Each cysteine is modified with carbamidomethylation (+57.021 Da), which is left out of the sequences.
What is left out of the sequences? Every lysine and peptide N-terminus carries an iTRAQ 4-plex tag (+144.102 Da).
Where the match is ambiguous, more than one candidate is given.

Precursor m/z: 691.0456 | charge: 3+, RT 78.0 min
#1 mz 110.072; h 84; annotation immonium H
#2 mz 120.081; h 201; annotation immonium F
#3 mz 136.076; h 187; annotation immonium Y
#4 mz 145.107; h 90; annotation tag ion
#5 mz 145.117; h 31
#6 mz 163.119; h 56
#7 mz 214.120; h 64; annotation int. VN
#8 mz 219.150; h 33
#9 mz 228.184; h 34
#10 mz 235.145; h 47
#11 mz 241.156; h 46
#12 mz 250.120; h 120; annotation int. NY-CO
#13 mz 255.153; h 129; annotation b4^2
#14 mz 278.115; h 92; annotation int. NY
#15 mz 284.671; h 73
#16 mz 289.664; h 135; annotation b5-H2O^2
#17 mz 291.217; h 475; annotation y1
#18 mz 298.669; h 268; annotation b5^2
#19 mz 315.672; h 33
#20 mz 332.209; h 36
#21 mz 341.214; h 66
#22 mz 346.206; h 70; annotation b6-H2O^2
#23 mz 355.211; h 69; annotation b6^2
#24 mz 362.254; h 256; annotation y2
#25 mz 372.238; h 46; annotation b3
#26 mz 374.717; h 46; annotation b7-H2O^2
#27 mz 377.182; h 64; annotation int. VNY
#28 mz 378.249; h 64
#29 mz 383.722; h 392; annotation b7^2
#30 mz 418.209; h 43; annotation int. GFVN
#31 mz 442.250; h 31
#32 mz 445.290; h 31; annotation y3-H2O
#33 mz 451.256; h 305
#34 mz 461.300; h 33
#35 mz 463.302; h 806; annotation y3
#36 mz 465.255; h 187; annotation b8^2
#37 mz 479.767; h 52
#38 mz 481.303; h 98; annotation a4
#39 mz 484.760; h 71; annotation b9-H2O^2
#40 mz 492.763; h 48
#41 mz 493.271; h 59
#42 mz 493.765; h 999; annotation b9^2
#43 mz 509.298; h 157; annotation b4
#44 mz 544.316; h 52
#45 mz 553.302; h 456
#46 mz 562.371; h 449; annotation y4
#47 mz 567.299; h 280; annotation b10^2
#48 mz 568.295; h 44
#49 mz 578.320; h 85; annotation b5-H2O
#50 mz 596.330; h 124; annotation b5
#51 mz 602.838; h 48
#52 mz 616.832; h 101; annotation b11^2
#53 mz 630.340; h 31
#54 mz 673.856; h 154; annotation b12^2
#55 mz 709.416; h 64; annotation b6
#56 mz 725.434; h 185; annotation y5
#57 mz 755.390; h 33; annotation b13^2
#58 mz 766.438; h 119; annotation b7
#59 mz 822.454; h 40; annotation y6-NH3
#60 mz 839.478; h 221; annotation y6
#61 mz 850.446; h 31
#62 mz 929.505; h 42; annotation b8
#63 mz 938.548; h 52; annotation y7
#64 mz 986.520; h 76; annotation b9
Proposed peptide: VAGHSLGYGFVNYVTAK
Confidence in the match: almost certain
Runners-up: n/a
Modified residues: only the fixed ones
Calculated mass: 2070.1142 Da
Precursor mass error: +0.4 ppm
Intensity explained: 81%
Bonds covered: 14 of 16
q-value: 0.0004
Source protein: ELAV-like protein 1 (ELAVL1, Q15717)
Location: 56-72
Organism: Homo sapiens
Measured neutral mass: 2070.115 Da

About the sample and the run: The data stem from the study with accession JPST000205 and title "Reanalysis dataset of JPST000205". Species sampled: Homo sapiens. The sample: strain: HCT116; material: cells; health: colorectal cancer; itraq mix: metastatic clone (116, 117) vs non-metastatic parent clone (114, 115). Proteins were subjected to digestion with trypsin. The spectra were recorded on LTQ Orbitrap Velos.